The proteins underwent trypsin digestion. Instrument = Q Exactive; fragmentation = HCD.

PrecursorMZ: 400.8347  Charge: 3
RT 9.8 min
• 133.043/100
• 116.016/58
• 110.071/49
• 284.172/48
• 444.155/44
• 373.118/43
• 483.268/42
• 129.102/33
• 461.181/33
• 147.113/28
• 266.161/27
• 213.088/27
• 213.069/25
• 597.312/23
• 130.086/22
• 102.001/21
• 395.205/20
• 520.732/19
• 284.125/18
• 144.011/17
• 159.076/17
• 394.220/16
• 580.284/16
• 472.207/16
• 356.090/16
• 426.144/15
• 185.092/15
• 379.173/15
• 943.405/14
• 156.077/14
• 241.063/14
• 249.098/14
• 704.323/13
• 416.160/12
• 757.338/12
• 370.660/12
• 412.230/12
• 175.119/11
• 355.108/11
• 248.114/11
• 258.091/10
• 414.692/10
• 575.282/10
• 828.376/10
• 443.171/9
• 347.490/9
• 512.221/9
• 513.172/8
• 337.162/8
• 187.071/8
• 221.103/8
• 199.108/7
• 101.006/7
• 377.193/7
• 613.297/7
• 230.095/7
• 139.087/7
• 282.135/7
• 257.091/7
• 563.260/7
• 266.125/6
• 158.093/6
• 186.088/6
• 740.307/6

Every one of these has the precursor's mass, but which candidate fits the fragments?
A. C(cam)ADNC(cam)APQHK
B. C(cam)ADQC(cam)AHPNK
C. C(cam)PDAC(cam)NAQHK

C fits best.

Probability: 99%
Ion assignments:
ion	m/z
y(1) +K	147.113
y(2) +H	284.172
y(3) +Q	412.230
y(4) +A	483.268
y(5) +N	597.312
y(6) +C(cam)	757.338
y(6)++	379.173
y(7) +A	828.376
y(7)++	414.692
y(8) +D	943.405
y(8)++	472.207
y(9)++ +P	520.732
y(9)+++	347.490
b(2) +C(cam)P	258.091
b(3) +D	373.118
b(4) +A	444.155
y(1)-H2O	129.102
y(1)-NH3	130.086
y(2)-H2O	266.161
y(3)-H2O	394.220
y(3)-NH3	395.205
y(5)-NH3	580.284
y(6)-NH3++	370.660
y(9)-NH3++	512.221
b(3)-H2O	355.108
b(4)-H2O	426.144
a(1)	133.043
a(2)	230.095
a(4)	416.160
internal NA-CO	158.093
internal DA-CO	159.076
internal PD-CO	185.092
internal NA	186.088
internal DA	187.071
internal PD	213.088
internal QH	266.125
internal PDA	284.125
internal AQH	337.162
immonium H	110.071